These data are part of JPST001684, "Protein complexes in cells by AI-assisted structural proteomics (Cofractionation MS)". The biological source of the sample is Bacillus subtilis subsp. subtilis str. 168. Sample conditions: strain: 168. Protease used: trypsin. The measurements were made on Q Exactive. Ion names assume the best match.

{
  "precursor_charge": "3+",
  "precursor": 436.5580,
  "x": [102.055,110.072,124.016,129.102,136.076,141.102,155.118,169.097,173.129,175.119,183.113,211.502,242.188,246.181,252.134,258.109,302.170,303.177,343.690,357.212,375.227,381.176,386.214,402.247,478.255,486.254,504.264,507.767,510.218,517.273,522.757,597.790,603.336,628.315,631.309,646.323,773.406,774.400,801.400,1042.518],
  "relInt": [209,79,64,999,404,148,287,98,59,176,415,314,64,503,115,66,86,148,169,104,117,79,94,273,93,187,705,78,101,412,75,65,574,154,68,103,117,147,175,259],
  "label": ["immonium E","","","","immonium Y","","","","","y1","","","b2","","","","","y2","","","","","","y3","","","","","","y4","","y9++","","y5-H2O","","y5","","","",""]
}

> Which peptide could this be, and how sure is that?
IKEQYEDVQR
Probability correct: 99%

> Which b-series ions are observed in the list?
b2.

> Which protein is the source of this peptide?
Regulatory protein YlbF (ylbF, O34412), residues 53 to 62.

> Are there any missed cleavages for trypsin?
The count is 1, after K2.